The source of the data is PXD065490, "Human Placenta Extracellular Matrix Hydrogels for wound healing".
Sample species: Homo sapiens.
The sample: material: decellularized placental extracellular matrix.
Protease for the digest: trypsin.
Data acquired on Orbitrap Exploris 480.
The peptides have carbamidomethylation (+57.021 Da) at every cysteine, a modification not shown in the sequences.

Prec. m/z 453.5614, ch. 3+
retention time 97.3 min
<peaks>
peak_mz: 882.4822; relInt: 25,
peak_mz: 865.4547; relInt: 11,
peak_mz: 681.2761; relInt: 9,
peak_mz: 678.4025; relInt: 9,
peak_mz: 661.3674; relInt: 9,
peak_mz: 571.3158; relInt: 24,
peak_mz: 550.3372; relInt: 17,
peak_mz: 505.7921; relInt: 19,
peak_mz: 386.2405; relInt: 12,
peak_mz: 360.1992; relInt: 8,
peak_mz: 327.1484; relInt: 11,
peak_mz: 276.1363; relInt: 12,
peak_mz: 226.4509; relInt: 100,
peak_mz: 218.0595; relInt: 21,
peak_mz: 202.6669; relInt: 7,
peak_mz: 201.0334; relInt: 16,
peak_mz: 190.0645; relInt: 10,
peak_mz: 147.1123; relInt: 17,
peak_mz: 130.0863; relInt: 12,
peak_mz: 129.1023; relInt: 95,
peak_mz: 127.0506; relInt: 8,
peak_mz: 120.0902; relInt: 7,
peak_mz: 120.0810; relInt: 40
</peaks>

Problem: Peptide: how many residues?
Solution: 11 residues long.

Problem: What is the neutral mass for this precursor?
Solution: 1357.662 Da [(m/z − 1.00728) × 3].

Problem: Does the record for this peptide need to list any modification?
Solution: Nope.

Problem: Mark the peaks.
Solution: imm(F) (120.08); y1-H2O (129.10); y1-NH3 (130.09); y1 (147.11); a2 (190.06); b2 (218.06); internal-FQ (276.14); y3-NH3 (386.24); y8(2+) (505.79); y4 (550.34); y9(2+) (571.32); y5-NH3 (661.37); y5 (678.40); b6 (681.28); y7-NH3 (865.45); y7 (882.48)

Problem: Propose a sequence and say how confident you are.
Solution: GCMKGFQFQKK
Estimated probability: 0.99

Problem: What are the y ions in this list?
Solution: y1, y4, y5, y7, y8 and y9.

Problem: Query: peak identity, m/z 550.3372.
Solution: That peak, m/z 550.3372, is y4: the last 4 residues (FQKK), charge 1+.